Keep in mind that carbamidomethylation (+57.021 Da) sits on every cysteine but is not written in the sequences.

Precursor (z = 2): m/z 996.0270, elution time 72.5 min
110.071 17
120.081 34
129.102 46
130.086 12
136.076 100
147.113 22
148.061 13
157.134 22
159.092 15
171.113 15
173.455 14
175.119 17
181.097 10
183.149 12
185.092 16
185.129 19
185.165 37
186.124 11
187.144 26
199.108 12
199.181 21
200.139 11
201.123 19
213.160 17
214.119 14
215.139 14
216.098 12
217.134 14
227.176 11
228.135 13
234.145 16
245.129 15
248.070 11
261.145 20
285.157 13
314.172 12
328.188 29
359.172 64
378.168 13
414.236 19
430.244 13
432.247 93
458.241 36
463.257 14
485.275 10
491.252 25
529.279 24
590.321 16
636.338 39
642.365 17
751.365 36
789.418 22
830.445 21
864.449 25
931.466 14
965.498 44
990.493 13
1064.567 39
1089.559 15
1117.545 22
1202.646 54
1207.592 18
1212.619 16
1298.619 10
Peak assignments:
y1 +E 148.06
y2 +L 261.15
y7 789.42
b2 +LV 213.16
b3 +D 328.19
b4 +Y 491.25
b5 +V 590.32
b9 1089.56
b10 +L 1202.65
b14^2 830.45
y3-H2O 314.17
a2 185.17
a4 463.26
internal NVA 285.16
internal PFN 359.17
internal VDY 378.17
internal PFNV 458.24
internal VQKE 485.28
internal PFNVA 529.28
internal PFNVAL 642.37
F immonium 120.08
Y immonium 136.08
Interpretation: LVDYVQKENLPFNVALE
Reliability: confident, 99%
Lower-ranked matches: n/a
Precursor mass error: -0.9 ppm | Intensity explained: 41% | Cleavage: one end was not made by the enzyme | Residues the ladder does not order: L1-V2, Q6-N9, P11-V14

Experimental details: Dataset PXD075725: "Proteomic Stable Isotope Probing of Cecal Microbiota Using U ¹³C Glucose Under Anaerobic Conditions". Proteins were subjected to digestion with trypsin. Instrument and fragmentation method: Orbitrap Fusion Lumos, HCD.